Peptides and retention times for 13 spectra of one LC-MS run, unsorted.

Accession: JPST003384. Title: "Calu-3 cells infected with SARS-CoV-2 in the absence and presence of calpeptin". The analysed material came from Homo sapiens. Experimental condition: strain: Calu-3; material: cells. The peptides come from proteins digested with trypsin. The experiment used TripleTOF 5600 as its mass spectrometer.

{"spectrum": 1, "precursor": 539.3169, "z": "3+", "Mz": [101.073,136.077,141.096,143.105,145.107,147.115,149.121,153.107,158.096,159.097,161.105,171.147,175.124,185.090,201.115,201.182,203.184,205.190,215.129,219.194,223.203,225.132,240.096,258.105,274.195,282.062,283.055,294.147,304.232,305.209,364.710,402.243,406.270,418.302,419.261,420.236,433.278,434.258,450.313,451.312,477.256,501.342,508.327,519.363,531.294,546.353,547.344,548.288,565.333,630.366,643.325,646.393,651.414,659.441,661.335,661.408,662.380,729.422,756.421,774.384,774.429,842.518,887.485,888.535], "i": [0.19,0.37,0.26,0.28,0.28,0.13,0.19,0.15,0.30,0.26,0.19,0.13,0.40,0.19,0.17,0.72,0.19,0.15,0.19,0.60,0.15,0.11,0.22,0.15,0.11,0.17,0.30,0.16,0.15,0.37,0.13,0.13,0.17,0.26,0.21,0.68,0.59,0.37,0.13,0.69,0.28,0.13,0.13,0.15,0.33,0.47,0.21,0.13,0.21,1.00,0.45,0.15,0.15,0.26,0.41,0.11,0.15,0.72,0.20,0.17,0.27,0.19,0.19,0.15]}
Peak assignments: 402.243 [y3 +QVR] | 531.294 [y4 +E] | 630.366 [y5 +V] | 729.422 [y6 +V] | 842.518 [y7 +L] | 420.236 [b1 +(+304.21)-D] | 477.256 [b2 +G] | 661.335 [b4 +PS] | 774.429 [b5 +L] | 643.325 [b4-H2O] | 756.421 [b5-H2O] | 305.209 [whole tag]
Top hit: (+304.21)-DGPSLLVVEQVR
Certainty: almost certain
Close rivals: none in contention
Recorded at 48.0 min

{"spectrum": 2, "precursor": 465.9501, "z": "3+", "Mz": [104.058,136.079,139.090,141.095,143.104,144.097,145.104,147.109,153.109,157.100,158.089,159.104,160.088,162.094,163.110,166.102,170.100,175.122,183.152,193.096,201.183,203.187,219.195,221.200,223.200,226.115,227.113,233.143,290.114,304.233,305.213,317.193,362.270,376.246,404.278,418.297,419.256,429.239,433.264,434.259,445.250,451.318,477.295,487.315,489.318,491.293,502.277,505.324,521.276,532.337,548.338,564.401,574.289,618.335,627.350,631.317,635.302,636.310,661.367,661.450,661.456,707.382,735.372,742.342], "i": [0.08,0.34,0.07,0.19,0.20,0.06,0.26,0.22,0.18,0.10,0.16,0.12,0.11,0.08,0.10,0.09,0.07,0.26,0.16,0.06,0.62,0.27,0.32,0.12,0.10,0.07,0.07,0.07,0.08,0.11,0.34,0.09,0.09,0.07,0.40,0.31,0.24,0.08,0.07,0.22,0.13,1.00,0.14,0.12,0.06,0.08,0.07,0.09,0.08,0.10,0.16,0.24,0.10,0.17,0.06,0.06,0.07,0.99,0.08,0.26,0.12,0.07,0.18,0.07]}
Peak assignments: 451.318 [y1 +K(+304.21)] | 564.401 [y2 +L] | 661.456 [y3 +P] | 434.259 [b1 +(+304.21)-E] | 636.310 [b3 +SD] | 735.372 [b4 +V] | 707.382 [a4] | 305.213 [whole tag]
Top hit: (+304.21)-ESDVPLK(+304.21)
Certainty: highly likely
Close rivals: none in contention
Recorded at 34.5 min

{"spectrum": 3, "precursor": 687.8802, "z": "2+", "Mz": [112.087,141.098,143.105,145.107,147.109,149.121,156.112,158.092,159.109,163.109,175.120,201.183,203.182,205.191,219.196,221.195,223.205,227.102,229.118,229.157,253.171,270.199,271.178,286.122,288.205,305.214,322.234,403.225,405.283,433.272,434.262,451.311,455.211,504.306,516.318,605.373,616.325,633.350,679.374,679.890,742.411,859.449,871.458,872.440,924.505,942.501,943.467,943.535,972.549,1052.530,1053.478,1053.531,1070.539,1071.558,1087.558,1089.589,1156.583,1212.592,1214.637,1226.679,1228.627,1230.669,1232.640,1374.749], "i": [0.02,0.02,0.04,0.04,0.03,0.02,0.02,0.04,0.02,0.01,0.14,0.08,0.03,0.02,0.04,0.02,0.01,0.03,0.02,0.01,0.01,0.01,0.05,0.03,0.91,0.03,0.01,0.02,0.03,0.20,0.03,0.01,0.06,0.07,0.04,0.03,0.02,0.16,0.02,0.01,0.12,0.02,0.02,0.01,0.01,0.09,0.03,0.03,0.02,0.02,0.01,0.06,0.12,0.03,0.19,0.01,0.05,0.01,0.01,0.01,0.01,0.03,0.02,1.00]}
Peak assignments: 175.120 [y1 +R] | 288.205 [y2 +L] | 403.225 [y3 +D] | 516.318 [y4 +L] | 742.411 [y6 +PE] | 871.458 [y7 +E] | 942.501 [y8 +A] | 433.272 [b1 +(+304.21)-Q] | 504.306 [b2 +A] | 633.350 [b3 +E] | 859.449 [b5 +PE] | 972.549 [b6 +L] | 1087.558 [b7 +D] | 158.092 [y1-NH3] | 271.178 [y2-NH3] | 616.325 [b3-NH3] | 1070.539 [b7-NH3] | 405.283 [a1] | 679.374 [precursor-NH3++] | 1374.749 [precursor] | 227.102 [EP internal] | 229.118 [LD internal] | 112.087 [imm(R-NH3)] | 305.214 [whole tag]
Top hit: (+304.21)-QAEPELDLR
Certainty: almost certain
Close rivals: none in contention
Recorded at 37.9 min

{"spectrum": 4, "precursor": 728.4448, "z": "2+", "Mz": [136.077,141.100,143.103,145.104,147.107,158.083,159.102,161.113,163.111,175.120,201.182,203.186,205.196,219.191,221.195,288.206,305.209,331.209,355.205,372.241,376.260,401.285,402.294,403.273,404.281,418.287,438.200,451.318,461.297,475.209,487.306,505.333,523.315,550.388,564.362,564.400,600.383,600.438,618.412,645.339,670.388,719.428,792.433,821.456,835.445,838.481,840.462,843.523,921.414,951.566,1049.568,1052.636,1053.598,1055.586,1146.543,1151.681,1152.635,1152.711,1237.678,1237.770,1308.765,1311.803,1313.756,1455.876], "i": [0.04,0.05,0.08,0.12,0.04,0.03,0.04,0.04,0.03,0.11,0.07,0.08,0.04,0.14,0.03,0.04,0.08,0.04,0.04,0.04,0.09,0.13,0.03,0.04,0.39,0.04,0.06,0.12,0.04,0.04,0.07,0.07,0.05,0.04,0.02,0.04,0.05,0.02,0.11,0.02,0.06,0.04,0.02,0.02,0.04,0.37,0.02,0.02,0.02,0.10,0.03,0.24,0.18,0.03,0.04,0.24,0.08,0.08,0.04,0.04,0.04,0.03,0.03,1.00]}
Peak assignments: 175.120 [y1 +R] | 288.206 [y2 +L] | 401.285 [y3 +I] | 670.388 [y6 +GPD] | 838.481 [y8 +PA] | 951.566 [y9 +L] | 404.281 [b1 +(+304.21)-V] | 505.333 [b2 +T] | 618.412 [b3 +L] | 843.523 [b6 +PAG] | 1055.586 [b8 +PD] | 821.456 [y8-NH3] | 719.428 [precursor-H2O++] | 1455.876 [precursor] | 438.200 [PAGPD internal]
Top hit: (+304.21)-VTLPAGPDILR
Certainty: almost certain
Close rivals: none in contention
Recorded at 50.1 min

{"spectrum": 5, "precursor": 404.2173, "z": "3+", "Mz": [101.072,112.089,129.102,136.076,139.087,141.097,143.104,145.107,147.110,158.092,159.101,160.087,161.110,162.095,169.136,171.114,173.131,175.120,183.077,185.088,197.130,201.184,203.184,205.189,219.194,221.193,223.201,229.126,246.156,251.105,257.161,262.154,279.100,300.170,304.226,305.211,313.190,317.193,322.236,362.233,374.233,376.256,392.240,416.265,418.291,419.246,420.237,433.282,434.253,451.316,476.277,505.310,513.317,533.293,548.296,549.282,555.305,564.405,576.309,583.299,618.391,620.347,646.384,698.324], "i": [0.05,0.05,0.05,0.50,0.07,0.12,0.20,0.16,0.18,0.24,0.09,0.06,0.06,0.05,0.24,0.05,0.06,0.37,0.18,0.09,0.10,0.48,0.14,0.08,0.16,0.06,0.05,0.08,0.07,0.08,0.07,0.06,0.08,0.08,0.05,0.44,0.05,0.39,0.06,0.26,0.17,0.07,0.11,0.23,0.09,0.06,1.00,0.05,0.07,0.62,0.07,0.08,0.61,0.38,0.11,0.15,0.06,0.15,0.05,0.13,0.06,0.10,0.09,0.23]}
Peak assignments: 175.120 [y1 +R] | 246.156 [y2 +A] | 317.193 [y3 +A] | 159.101 [y3++] | 416.265 [y4 +V] | 513.317 [y5 +P] | 257.161 [y5++] | 420.237 [b1 +(+304.21)-D] | 583.299 [b2 +Y] | 698.324 [b3 +D] | 158.092 [y1-NH3] | 229.126 [y2-NH3] | 300.170 [y3-NH3] | 392.240 [a1] | 555.305 [a2] | 169.136 [PV-CO internal] | 171.114 [VA internal] | 197.130 [PV internal] | 251.105 [YD-CO internal] | 279.100 [YD internal] | 112.089 [imm(R-NH3)] | 136.076 [imm(Y)] | 305.211 [whole tag]
Top hit: (+304.21)-DYDPVAAR
Certainty: almost certain
Close rivals: none in contention
Recorded at 32.1 min

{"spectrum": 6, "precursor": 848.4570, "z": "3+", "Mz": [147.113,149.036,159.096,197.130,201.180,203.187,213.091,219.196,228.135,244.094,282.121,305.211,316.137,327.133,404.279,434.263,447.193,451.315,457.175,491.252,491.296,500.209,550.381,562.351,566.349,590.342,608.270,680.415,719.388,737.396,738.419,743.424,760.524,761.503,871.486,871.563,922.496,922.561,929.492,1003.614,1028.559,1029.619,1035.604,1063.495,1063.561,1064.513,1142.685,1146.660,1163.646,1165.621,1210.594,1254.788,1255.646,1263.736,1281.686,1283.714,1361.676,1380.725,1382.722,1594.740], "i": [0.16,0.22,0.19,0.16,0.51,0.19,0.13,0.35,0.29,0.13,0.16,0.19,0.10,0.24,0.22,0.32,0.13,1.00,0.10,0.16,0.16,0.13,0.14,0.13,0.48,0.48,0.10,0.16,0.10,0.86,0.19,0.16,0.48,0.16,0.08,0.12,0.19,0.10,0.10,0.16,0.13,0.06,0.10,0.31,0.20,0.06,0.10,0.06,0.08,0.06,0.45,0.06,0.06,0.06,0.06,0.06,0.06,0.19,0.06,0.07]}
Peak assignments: 451.315 [y1 +K(+304.21)] | 566.349 [y2 +D] | 922.496 [y5 +NEL] | 1035.604 [y6 +I] | 1163.646 [y7 +Q] | 434.263 [b1 +(+304.21)-E] | 590.342 [b3 +GV] | 737.396 [b4 +F] | 1210.594 [b8] | 1380.725 [b10 +AV] | 719.388 [b4-H2O] | 562.351 [a3] | 305.211 [whole tag]
Top hit: (+304.21)-EGVFPDNFAVQINELDK(+304.21)
Certainty: almost certain
Close rivals: none in contention
Recorded at 58.5 min

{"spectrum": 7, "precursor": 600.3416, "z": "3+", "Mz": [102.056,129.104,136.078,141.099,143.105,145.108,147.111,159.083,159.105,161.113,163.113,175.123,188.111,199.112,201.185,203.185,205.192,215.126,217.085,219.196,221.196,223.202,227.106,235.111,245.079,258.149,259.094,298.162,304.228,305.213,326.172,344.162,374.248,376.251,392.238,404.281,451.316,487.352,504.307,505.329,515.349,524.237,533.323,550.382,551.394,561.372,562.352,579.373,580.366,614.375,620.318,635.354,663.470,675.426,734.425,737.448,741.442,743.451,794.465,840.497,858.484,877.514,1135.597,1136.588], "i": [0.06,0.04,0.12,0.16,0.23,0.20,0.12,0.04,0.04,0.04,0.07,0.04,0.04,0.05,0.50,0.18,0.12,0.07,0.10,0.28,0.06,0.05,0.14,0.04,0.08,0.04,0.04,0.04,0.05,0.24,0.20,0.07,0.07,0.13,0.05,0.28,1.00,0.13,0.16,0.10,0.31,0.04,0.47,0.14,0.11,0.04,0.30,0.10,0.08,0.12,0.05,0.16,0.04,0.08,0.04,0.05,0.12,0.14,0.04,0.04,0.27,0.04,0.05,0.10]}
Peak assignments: 451.316 [y1 +K(+304.21)] | 579.373 [y2 +Q] | 737.448 [y4 +GT] | 794.465 [y5 +G] | 404.281 [b1 +(+304.21)-V] | 533.323 [b2 +E] | 743.451 [b4 +PL] | 858.484 [b5 +D] | 562.352 [y2-NH3] | 505.329 [a2] | 326.172 [PLD internal] | 305.213 [whole tag]
Top hit: (+304.21)-VEPLDFGGTQK(+304.21)
Certainty: almost certain
Close rivals: none in contention
Recorded at 44.1 min

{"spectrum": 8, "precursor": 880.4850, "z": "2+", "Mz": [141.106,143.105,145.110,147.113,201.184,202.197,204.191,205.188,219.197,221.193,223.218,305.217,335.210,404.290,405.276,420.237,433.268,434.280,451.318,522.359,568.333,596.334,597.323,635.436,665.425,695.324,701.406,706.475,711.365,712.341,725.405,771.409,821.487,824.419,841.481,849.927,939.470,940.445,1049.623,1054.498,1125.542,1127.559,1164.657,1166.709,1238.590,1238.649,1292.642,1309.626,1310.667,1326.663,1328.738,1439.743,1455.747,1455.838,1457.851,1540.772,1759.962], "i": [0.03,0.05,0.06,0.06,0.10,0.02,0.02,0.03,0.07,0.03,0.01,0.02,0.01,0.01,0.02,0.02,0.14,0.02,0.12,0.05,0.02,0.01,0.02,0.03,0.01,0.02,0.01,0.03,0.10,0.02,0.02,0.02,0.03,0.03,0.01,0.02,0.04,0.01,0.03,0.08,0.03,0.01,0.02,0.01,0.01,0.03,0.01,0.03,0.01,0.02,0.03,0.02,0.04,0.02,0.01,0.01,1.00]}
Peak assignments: 451.318 [y1 +K(+304.21)] | 522.359 [y2 +A] | 635.436 [y3 +I] | 706.475 [y4 +A] | 821.487 [y5 +D] | 1049.623 [y7 +ID] | 1164.657 [y8 +D] | 433.268 [b1 +(+304.21)-Q] | 596.334 [b2 +Y] | 711.365 [b3 +D] | 939.470 [b5 +ID] | 1054.498 [b6 +D] | 1125.542 [b7 +A] | 1310.667 [y9-NH3] | 1292.642 [b9-NH3] | 405.276 [a1] | 568.333 [a2] | 1759.962 [precursor]
Top hit: (+304.21)-QYDIDDAIAK(+304.21)
Certainty: almost certain
Close rivals: none in contention
Recorded at 42.4 min

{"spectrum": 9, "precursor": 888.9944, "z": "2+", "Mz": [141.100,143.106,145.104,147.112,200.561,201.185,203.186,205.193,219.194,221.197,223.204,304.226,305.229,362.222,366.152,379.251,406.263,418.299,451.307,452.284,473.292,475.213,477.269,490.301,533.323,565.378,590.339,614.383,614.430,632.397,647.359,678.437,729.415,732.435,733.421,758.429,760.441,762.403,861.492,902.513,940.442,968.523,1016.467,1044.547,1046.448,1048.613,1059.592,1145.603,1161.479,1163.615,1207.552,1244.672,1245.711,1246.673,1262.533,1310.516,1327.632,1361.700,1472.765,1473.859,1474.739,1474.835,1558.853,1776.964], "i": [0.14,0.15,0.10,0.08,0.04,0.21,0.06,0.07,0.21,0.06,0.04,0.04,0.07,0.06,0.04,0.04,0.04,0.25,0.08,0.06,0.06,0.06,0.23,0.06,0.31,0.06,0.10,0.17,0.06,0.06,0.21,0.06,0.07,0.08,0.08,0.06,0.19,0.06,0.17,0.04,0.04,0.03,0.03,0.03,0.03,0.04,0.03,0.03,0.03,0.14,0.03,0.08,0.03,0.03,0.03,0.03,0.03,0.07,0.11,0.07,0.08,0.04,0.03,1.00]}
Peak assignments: 614.383 [y2 +YK(+304.21)] | 729.415 [y3 +D] | 1044.547 [y6 +SVE] | 1145.603 [y7 +T] | 1244.672 [y8 +V] | 418.299 [b1 +(+304.21)-L] | 533.323 [b2 +D] | 632.397 [b3 +V] | 1163.615 [b8]
Top hit: (+304.21)-LDVTSVEDYK(+304.21)
Certainty: almost certain
Close rivals: none in contention
Recorded at 45.7 min

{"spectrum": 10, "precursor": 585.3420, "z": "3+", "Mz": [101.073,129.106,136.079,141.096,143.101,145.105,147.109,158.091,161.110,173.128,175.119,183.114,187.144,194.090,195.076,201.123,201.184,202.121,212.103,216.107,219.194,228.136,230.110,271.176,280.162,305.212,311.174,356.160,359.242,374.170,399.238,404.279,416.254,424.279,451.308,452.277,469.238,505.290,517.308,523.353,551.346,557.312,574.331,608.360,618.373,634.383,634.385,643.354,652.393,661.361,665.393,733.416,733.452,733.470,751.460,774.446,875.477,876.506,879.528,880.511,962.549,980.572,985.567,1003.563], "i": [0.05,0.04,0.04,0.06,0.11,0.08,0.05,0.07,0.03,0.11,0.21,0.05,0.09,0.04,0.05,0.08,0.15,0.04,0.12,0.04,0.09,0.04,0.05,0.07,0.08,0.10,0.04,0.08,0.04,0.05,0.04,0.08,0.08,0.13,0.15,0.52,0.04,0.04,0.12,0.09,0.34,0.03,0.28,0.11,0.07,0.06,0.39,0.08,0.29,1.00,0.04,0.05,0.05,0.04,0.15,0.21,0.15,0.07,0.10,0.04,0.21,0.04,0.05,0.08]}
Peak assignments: 175.119 [y1 +R] | 359.242 [y3 +AL] | 416.254 [y4 +G] | 517.308 [y5 +T] | 574.331 [y6 +G] | 661.361 [y7 +S] | 774.446 [y8 +I] | 1003.563 [y10 +QT] | 452.277 [b1 +(+304.21)-F] | 551.346 [b2 +V] | 652.393 [b3 +T] | 751.460 [b4 +V] | 879.528 [b5 +Q] | 980.572 [b6 +T] | 158.091 [y1-NH3] | 271.176 [y2-NH3] | 399.238 [y4-NH3] | 557.312 [y6-NH3] | 643.354 [y7-H2O] | 634.385 [b3-H2O] | 733.452 [b4-H2O] | 962.549 [b6-H2O] | 424.279 [a1] | 523.353 [a2] | 173.128 [VT-CO internal] | 183.114 [VT-H2O internal] | 201.123 [VT internal] | 228.136 [VQ internal] | 305.212 [whole tag]
Top hit: (+304.21)-FVTVQTISGTGALR
Certainty: almost certain
Close rivals: none in contention
Recorded at 50.8 min

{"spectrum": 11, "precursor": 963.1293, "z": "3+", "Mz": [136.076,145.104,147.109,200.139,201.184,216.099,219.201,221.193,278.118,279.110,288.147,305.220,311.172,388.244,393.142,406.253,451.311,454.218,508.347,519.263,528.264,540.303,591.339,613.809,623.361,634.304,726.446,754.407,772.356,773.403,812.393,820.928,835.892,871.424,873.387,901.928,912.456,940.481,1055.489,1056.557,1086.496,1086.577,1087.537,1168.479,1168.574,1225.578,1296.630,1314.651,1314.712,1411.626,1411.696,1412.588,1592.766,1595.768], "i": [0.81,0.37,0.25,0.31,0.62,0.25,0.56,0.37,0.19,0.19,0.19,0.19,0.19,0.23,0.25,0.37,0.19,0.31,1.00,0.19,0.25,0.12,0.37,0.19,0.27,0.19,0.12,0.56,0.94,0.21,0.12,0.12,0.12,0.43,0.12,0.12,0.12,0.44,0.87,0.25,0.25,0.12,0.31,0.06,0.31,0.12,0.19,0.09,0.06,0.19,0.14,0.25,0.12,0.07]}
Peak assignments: 451.311 [y1 +K(+304.21)] | 508.347 [y2 +G] | 623.361 [y3 +D] | 772.356 [y4 +C(+45.99)] | 871.424 [y5 +V] | 1086.496 [y7 +SQ] | 406.253 [b1 +(+304.21)-T] | 591.339 [b4 +GGA] | 754.407 [b5 +Y] | 940.481 [b7 +GE] | 1055.489 [b8 +D] | 1168.574 [b9 +L] | 1225.578 [b10 +G] | 1296.630 [b11 +A] | 216.099 [SQ internal] | 136.076 [imm(Y)]
Top hit: (+304.21)-TGGAYGEDLGADYNLSQVC(+45.99)DGK(+304.21)
Certainty: almost certain
Close rivals: none in contention
Recorded at 55.0 min

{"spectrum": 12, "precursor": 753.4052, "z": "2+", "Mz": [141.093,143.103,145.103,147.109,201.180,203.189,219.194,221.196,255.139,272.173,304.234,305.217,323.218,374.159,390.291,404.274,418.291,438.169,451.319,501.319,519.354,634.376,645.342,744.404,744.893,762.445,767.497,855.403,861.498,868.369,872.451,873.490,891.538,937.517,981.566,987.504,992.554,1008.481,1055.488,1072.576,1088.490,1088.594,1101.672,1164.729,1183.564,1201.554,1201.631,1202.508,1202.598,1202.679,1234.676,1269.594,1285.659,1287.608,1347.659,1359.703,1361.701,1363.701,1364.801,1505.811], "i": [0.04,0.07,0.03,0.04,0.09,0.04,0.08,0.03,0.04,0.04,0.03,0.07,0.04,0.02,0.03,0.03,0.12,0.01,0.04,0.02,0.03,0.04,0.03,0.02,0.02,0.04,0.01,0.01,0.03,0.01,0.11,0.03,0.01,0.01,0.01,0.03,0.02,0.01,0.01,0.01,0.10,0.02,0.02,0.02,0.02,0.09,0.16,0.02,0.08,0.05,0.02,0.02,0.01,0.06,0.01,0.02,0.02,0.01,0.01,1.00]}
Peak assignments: 272.173 [y2 +PR] | 872.451 [y7] | 418.291 [b1 +(+304.21)-L] | 519.354 [b2 +T] | 634.376 [b3 +D] | 762.445 [b4 +Q] | 861.498 [b5 +V] | 992.554 [b6 +M] | 1234.676 [b8 +QN] | 855.403 [y7-NH3] | 744.404 [precursor-H2O++] | 744.893 [precursor-NH3++] | 1505.811 [precursor] | 305.217 [whole tag]
Top hit: (+304.21)-LTDQVMQNPR
Certainty: almost certain
Close rivals: none in contention
Recorded at 37.1 min

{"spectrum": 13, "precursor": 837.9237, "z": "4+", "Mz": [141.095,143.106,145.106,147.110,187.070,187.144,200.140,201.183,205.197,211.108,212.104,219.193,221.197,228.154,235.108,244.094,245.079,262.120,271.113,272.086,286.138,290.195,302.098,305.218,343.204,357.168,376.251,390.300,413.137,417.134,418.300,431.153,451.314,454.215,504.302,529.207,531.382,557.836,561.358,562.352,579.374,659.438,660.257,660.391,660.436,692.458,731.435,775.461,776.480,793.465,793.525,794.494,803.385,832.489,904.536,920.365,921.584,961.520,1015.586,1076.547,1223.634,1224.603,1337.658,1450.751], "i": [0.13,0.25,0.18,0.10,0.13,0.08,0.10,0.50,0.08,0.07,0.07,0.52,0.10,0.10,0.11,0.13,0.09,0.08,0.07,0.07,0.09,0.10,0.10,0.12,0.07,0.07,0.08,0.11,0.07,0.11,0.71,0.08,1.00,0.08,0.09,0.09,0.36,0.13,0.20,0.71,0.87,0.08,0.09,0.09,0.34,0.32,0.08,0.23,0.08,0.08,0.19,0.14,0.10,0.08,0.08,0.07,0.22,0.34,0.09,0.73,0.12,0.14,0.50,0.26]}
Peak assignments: 451.314 [y1 +K(+304.21)] | 579.374 [y2 +Q] | 290.195 [y2++] | 692.458 [y3 +I] | 793.525 [y4 +T] | 921.584 [y5 +Q] | 418.300 [b1 +(+304.21)-L] | 531.382 [b2 +L] | 660.436 [b3 +E] | 775.461 [b4 +D] | 832.489 [b5 +G] | 961.520 [b6 +E] | 1076.547 [b7 +D] | 1223.634 [b8 +F] | 1337.658 [b9 +N] | 1450.751 [b10 +L] | 562.352 [y2-NH3] | 776.480 [y4-NH3] | 904.536 [y5-NH3] | 390.300 [a1] | 244.094 [GDA internal] | 245.079 [ED internal] | 262.120 [FN internal] | 302.098 [EDG internal]
Top hit: (+304.21)-LLEDGEDFNLGDALDSSNSMQTIQK(+304.21)
Certainty: almost certain
Close rivals: none in contention
Recorded at 60.1 min